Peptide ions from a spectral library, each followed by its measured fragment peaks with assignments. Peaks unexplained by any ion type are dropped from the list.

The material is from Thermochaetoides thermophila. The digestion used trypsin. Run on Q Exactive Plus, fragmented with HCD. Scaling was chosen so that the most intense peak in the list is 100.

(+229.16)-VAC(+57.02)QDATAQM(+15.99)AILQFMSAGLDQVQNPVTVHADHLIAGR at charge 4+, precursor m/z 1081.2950
242.15	19	int(LQ)
303.18	28	y3
347.14	27	int(AQM(+15.99))
666.40	66	y6
803.39	37	b5
852.46	33	y8
874.43	69	b6
975.47	77	b7
985.51	22	y18++
989.53	84	y9
1046.51	100	b8
1070.56	49	y20++
1088.59	28	y10
1106.08	29	y21++
1149.60	42	y22++
1174.57	53	b9
1189.64	33	y11
1215.12	34	y23++
1288.65	33	y24++
1344.18	23	y25-NH3++
1352.69	17	y25++
1385.76	76	y13
1392.64	23	b11
1409.22	25	y26++
1499.80	23	y14
1505.72	21	b12
1627.87	17	y15
P(correct): 0.99

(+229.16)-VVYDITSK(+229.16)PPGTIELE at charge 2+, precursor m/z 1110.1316
230.17	63	intact tag
301.24	18	a1
329.24	44	b1
428.31	29	b2
591.37	12	b3
595.31	10	int(PPGTIE)
682.91	33	b8++
706.40	54	b4
731.44	8	b9++
758.39	8	y7
808.48	9	b11++
819.48	17	b5
837.43	7	y8-H2O
855.44	100	y8
859.00	24	b12++
915.54	18	b13++
920.53	12	b6
971.55	7	b14-NH3++
980.06	39	b14++
989.55	6	b7-H2O
1007.56	8	b7
1036.60	19	b15++
1101.12	11	parent-H2O++
1212.70	6	y9
1299.73	6	y10
1336.82	6	a8
1337.82	7	a8 isotope
1346.80	8	b8-H2O
1364.82	29	b8
1400.78	7	y11
P(correct): 0.99